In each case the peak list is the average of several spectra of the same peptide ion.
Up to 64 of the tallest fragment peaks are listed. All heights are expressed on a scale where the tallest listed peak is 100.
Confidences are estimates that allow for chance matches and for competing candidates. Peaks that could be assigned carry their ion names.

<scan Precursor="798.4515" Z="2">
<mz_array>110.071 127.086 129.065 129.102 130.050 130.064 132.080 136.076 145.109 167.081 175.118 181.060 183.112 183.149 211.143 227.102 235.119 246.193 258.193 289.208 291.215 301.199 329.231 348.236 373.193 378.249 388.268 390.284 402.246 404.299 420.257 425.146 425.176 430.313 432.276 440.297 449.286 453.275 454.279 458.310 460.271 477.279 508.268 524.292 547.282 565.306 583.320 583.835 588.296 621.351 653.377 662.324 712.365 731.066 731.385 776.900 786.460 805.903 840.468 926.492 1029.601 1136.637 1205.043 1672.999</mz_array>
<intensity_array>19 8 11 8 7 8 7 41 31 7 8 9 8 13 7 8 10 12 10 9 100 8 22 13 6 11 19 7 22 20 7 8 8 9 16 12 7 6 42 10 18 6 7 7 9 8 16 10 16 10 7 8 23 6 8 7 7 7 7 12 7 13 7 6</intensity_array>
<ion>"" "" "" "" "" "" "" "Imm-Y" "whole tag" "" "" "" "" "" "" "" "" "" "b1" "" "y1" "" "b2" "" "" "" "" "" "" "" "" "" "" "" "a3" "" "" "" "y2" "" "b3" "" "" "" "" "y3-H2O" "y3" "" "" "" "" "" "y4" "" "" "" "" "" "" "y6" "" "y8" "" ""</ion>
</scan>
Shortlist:
1. [iTRAQ4plex]-LAMPLTIEEYK[iTRAQ4plex], probability 99%
Calculated mass: 1594.8884 Da

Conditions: The sample was sourced from Plasmodium falciparum. Fragmented using HCD.